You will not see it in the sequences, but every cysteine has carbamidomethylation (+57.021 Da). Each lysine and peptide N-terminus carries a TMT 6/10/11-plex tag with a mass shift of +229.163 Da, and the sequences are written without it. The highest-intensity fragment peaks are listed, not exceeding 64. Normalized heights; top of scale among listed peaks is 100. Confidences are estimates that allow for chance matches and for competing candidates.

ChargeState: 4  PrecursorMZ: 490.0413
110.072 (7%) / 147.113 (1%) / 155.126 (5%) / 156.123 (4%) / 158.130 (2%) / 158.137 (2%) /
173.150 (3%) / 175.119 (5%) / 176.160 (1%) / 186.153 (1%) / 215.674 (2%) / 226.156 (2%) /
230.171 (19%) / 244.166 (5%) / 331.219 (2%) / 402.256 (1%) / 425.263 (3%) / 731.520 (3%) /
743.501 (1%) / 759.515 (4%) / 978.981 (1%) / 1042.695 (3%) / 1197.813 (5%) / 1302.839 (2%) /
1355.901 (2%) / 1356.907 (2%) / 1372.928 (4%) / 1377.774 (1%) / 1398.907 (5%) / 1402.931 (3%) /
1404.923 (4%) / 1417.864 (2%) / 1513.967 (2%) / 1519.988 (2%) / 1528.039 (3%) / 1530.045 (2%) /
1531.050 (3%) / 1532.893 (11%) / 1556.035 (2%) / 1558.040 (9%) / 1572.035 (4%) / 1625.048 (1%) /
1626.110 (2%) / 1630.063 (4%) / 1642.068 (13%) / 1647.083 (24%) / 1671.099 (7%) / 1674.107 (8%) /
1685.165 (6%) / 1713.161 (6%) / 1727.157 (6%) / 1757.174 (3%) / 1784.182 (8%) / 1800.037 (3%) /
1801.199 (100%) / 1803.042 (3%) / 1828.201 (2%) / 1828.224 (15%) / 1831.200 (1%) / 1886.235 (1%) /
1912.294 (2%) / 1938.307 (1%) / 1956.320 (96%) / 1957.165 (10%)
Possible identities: {"KKAATDDDLHR": "90%"}
Chemical formula: C76[13C]12H148N21[15N]3O25
Theoretical neutral mass: 1956.1361 Da
Explained intensity: 10%
Bonds covered: 4 of 10
Taxon: Homo sapiens
Precursor neutral mass: 1956.136 Da
Residues whose order the peaks leave open: K1-D6, L9-H10
Interpreted peaks: 175.119 y1, 425.263 y3, 1302.839 b6, 1417.864 b7, 1532.893 b8, 110.072 imm H, 230.171 whole tag

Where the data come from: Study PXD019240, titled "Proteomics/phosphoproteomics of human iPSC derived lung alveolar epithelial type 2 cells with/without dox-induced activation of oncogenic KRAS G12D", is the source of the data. The biological source of the sample is Homo sapiens. Peptides were generated by digestion with trypsin. Measured on Q Exactive HF-X. Fragment peaks have been charge-reduced to 1+ wherever their charge could be determined.